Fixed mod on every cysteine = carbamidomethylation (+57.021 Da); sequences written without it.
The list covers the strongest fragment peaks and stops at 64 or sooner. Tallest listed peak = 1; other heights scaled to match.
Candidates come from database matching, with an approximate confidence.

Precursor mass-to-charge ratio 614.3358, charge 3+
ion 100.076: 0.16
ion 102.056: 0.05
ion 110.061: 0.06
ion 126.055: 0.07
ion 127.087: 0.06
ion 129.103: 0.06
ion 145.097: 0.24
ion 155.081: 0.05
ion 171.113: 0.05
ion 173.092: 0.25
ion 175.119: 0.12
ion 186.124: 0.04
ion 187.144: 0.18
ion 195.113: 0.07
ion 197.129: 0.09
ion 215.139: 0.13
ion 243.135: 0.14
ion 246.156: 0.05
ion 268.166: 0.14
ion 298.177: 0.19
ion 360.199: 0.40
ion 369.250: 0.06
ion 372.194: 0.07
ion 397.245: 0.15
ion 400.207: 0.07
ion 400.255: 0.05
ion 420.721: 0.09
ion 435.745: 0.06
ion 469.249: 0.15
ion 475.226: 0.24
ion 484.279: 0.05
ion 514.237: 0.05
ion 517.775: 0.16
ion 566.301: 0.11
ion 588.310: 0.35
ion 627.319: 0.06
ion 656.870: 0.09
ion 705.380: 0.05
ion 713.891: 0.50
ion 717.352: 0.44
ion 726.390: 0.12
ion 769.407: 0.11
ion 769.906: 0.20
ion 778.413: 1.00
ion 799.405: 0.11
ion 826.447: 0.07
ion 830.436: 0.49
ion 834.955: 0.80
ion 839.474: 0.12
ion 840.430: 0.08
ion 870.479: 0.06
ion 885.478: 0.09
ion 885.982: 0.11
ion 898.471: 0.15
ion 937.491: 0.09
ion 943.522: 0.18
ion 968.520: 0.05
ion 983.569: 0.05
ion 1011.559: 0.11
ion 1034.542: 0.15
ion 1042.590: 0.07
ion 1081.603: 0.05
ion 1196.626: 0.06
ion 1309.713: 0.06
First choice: ATIENNRVILEIDNAR
Probability: 0.99
Molecular formula: C77H133N25O27
Calculated mass: 1839.9803 Da
Mass error: +2.9 ppm
Matched intensity: 74%
Cleavages seen: 14 of 15
Measured neutral mass: 1839.986 Da
Stretches of unproven order: N6-R7
Assigned peaks: 102.056: immonium E; 145.097: a2; 155.081: b2-H2O; 173.092: b2; 175.119: y1; 187.144: int TI-CO; 197.129: int TI-H2O; 215.139: int TI; 243.135: int IE; 246.156: y2; 268.166: b3-H2O; 360.199: y3; 400.207: b7++; 475.226: y4; 514.237: int ENNR; 588.310: y5; 656.870: y11++; 705.380: y12-NH3++; 713.891: y12++; 717.352: y6; 769.407: y13-H2O++; 769.906: y13-NH3++; 778.413: y13++; 799.405: b7; 826.447: y14-NH3++; 830.436: y7; 834.955: y14++; 870.479: a8; 885.478: y15++; 885.982: y15++ iso1; 898.471: b8; 943.522: y8; 983.569: a9; 1011.559: b9; 1042.590: y9

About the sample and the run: Organism(s): Homo sapiens. Recorded for this sample: material: stimulated saliva; extract: LysC and trypsin digest; method: nano-LC C18 reversed phase, Q Exactive HF, top12 DDA HCD. The method of fragmentation was HCD.